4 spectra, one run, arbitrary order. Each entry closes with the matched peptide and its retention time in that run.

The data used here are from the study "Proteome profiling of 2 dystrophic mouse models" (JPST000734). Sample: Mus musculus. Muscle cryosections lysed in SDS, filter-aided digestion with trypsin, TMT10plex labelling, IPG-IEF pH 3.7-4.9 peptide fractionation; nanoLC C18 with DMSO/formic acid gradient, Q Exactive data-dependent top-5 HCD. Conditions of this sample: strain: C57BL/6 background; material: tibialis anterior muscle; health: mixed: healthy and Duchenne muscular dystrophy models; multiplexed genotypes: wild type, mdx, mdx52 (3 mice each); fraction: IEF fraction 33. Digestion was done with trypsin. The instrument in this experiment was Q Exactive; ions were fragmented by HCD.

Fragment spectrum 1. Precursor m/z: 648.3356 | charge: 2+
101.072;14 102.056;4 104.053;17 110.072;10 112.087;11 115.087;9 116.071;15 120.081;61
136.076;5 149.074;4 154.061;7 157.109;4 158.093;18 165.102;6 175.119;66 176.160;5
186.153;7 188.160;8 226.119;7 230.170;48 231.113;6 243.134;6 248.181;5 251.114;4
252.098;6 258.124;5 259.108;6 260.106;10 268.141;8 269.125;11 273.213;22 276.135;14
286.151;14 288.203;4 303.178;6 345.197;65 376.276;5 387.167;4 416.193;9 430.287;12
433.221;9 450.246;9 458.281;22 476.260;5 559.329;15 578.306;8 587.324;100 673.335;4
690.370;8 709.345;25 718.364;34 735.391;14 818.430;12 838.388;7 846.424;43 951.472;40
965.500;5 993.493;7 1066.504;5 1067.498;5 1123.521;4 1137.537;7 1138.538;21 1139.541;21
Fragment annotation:
ion	m/z
y1 +R	175.12
y2 +Q	303.18
y3 +F	450.25
y4 +Q	578.31
y5 +M	709.35
y6 +E	838.39
y7 +L	951.47
b1 +[+229.1629]-D	345.20
b2 +L	458.28
b3 +E	587.32
b4 +M	718.36
b5 +Q	846.42
b6 +F	993.49
y1-H2O	157.11
y1-NH3	158.09
y2-NH3	286.15
y3-NH3	433.22
a2	430.29
a3	559.33
a4	690.37
a5	818.43
a6	965.50
internal LE	243.13
internal MQ	260.11
internal QF	276.14
imm(Q)	101.07
imm(E)	102.06
imm(M)	104.05
imm(R-NH3)	112.09
imm(F)	120.08
cleaved tag	230.17
Top candidate: [+229.1629]-DLEMQFQR
Posterior probability: 0.99
RT (min): 40.4

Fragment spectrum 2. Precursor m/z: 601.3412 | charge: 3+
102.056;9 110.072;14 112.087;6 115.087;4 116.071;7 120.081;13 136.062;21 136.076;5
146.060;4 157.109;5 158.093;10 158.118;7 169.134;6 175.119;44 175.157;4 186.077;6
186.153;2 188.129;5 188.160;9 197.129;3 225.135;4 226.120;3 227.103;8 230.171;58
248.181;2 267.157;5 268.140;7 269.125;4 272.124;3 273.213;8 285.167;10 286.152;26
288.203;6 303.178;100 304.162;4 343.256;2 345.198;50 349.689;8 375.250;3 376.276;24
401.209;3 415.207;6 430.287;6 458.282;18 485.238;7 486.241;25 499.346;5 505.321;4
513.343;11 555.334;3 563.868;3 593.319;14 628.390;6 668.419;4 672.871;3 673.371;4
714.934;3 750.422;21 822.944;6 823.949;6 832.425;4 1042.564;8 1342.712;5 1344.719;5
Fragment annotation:
ion	m/z
y1 +R	175.12
y2 +Q	303.18
y9^2	672.87
b1 +[+229.1629]-D	345.20
b2 +L	458.28
b3 +P	555.33
b4 +L	668.42
b5^2 +K[+229.1629]	513.34
b6^2 +T	563.87
b7^2 +E	628.39
b9^2 +ED	750.42
y1-H2O	157.11
y1-NH3	158.09
y2-H2O	285.17
y2-NH3	286.15
a2	430.29
imm(E)	102.06
imm(R-NH3)	112.09
cleaved tag	230.17
y9^2+i	673.37
Top candidate: [+229.1629]-DLPLK[+229.1629]TEEDQR
Posterior probability: 0.99
RT (min): 32.6

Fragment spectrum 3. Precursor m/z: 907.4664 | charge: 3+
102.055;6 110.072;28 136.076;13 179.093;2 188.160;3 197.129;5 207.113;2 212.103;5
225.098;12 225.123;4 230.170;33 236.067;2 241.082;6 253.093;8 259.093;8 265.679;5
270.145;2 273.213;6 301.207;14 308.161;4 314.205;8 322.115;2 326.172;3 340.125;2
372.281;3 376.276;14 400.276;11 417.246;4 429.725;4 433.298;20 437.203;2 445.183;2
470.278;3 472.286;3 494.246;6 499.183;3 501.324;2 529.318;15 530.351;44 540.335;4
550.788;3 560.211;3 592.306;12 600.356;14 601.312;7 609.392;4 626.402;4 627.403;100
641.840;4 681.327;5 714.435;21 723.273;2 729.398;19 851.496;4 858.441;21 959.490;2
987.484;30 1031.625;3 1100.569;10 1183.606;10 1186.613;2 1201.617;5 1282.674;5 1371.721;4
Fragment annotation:
ion	m/z
y1 +K[+229.1629]	376.28
y2 +G	433.30
y3 +P	530.35
y3^2	265.68
y4 +P	627.40
y4^2	314.21
y5 +S	714.44
y6 +H	851.50
y9 +GYD	1186.61
b1 +[+229.1629]-A	301.21
b2 +V	400.28
b3 +E	529.32
b4 +A	600.36
b5 +E	729.40
b6 +E	858.44
b7 +E	987.48
b8 +L	1100.57
b9 +T	1201.62
b11 +VA	1371.72
y4-H2O	609.39
y6-H2O^2	417.25
b9-H2O	1183.61
b10-H2O	1282.67
a1	273.21
a2	372.28
a3	501.32
a7	959.49
internal HS	225.10
internal EE-H2O	241.08
internal DH	253.09
internal EE	259.09
internal DHS-H2O	322.12
internal DHS	340.13
internal YGYD	499.18
imm(E)	102.06
imm(H)	110.07
imm(Y)	136.08
cleaved tag	230.17
Top candidate: [+229.1629]-AVEAEEELTVAYGYDHSPPGK[+229.1629]
Posterior probability: 0.99
RT (min): 46.5

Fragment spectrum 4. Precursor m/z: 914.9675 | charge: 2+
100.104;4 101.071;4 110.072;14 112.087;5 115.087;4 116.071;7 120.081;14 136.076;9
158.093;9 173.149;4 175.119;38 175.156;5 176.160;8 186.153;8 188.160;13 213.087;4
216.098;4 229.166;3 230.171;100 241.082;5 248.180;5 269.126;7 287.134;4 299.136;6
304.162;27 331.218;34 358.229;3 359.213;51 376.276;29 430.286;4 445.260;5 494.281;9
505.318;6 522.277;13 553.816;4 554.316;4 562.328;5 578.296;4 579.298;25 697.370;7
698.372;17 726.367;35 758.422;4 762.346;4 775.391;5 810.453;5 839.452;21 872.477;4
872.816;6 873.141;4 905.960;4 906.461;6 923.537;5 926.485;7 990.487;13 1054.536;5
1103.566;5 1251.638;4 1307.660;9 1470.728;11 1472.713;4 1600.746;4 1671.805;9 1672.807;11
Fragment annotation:
ion	m/z
y1 +R	175.12
y2 +E	304.16
y6	775.39
y8 +SQ	990.49
y9 +I	1103.57
y11 +GF	1307.66
y12 +Y	1470.73
b1 +[+229.1629]-E	359.21
b2 +Y	522.28
b3 +G	579.30
b4 +F	726.37
b5 +I	839.45
b6 +S	926.49
b7 +Q	1054.54
y1-NH3	158.09
y2-NH3	287.13
b9-NH3	1251.64
a1	331.22
a2	494.28
a4	698.37
parent-H2O^2	905.96
parent-NH3^2	906.46
internal SQ	216.10
imm(Q)	101.07
imm(R-NH3)	112.09
imm(F)	120.08
imm(Y)	136.08
cleaved tag	230.17
Top candidate: [+229.1629]-EYGFISQTLQEER
Posterior probability: 0.99
RT (min): 48.4